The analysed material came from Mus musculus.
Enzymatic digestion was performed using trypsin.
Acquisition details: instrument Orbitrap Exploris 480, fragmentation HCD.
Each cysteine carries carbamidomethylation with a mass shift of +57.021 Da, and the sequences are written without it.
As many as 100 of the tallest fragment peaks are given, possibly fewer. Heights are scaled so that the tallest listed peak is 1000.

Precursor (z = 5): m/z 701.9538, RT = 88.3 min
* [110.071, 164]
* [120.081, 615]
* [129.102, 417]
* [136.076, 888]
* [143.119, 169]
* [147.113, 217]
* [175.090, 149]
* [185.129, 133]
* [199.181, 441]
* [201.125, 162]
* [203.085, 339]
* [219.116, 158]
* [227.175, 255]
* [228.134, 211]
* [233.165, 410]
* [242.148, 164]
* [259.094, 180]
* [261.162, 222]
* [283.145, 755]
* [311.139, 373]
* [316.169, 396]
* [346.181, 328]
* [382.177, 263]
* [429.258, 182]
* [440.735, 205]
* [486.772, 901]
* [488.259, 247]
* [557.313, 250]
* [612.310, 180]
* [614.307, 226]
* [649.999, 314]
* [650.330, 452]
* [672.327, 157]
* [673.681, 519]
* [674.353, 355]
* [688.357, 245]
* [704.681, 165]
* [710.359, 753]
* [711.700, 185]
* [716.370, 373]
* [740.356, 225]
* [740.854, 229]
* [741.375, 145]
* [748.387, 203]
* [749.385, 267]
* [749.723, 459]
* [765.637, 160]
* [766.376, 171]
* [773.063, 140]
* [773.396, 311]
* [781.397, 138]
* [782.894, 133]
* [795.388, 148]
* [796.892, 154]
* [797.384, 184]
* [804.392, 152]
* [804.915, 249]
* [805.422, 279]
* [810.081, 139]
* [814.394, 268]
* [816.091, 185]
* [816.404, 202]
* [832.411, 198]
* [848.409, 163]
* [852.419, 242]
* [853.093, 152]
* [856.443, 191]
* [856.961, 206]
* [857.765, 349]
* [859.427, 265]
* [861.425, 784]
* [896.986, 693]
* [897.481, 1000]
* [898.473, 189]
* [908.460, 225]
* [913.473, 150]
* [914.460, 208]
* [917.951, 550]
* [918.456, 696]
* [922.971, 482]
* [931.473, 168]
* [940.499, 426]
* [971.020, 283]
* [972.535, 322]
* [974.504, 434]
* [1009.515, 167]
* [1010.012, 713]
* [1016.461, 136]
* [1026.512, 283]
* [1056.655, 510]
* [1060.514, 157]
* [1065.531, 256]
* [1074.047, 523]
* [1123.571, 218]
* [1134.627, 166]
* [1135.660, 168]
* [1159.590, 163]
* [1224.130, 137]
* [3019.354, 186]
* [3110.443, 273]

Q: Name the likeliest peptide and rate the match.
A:
1) MALIQMGSVEEAVQALIELHN(deam)HDLGENHHLR: fairly high, 95%

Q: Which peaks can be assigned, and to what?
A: y6 805.422 | y8++ 488.259 | y10++ 614.307 | y12++ 740.356 | y13++ 796.892 | y14++ 861.425 | y15++ 917.951 | y15+++ 612.310 | y16++ 974.504 | y16+++ 649.999 | y17++ 1010.012 | y17+++ 673.681 | y18++ 1074.047 | y18+++ 716.370 | y19++ 1123.571 | y19+++ 749.385 | y20+++ 773.063 | y21+++ 816.091 | y27+++ 1026.512 | b2 203.085 | b3 316.169 | b4 429.258 | b5 557.313 | b6 688.357 | b8 832.411 | b9 931.473 | b10 1060.514 | y14-H2O++ 852.419 | y18-NH3++ 1065.531 | b8-H2O 814.394 | b9-H2O 913.473 | b9-NH3 914.460 | a2 175.090 | imm(H) 110.071 | y16+++ isotope 650.330 | y12++ isotope 740.854 | y19+++ isotope 749.723 | y20+++ isotope 773.396 | y15++ isotope 918.456

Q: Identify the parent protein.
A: Polypyrimidine tract-binding protein 1 (Ptbp1, P17225), residues 517 to 547.

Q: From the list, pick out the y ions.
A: y6, y8, y10, y12, y13, y14, y15, y16, y17, y18, y19, y20, y21 and y27.